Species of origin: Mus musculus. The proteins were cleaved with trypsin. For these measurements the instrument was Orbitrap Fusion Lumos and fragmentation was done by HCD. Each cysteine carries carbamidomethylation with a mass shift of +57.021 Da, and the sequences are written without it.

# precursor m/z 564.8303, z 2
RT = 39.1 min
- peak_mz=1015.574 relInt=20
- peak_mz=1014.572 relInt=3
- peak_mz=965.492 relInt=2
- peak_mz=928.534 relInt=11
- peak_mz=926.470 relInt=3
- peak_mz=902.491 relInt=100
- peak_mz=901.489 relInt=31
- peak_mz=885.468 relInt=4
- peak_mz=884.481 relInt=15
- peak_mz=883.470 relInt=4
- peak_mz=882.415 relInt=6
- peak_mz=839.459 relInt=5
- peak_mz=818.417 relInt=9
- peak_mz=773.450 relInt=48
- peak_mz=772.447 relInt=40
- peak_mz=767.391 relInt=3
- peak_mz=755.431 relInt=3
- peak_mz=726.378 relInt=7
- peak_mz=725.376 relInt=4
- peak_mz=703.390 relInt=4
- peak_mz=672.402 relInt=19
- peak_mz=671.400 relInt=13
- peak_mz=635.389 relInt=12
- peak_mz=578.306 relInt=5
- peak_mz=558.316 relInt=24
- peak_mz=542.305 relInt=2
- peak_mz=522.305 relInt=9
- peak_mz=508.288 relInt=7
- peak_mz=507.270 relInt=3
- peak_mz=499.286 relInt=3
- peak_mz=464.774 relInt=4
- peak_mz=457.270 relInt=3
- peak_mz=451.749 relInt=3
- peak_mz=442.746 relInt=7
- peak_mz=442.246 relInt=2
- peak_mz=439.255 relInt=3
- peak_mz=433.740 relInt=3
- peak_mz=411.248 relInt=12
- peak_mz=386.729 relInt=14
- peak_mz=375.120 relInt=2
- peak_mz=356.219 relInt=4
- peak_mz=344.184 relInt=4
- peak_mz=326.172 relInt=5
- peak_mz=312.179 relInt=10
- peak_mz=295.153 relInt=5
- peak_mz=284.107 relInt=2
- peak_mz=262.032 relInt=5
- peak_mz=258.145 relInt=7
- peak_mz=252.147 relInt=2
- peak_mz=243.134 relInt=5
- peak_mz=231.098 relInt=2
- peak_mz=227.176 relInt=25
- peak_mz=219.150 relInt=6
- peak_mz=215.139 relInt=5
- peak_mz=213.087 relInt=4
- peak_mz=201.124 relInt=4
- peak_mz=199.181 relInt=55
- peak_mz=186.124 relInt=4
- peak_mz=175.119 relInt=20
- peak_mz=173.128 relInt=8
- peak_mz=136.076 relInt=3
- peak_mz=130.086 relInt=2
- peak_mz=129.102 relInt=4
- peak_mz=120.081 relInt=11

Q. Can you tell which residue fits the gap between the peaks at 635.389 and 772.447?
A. The observed gap, 137.058, agrees with the residue mass of histidine (H), 137.059.

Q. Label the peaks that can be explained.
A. 120.081 (immonium F); 173.128 (a2); 175.119 (y1); 201.124 (b2); 258.145 (b3); 386.729 (y6 2+); 464.774 (y8 2+); 522.305 (y4); 635.389 (y5); 772.447 (y6); 928.534 (y8)

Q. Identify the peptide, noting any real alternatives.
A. SLGVHLSFIR (confidence 0.85); LSGVHLSFIR (confidence 0.10)
These differ by one swap of neighbours.
Likely also present: LLETLFVHR (2+), giving 227.176 (b2); 312.179 (y2); 356.219 (b3); 411.248 (y3); 457.270 (b4); 558.316 (y4); 671.400 (y5); 901.489 (y7); 1014.572 (y8)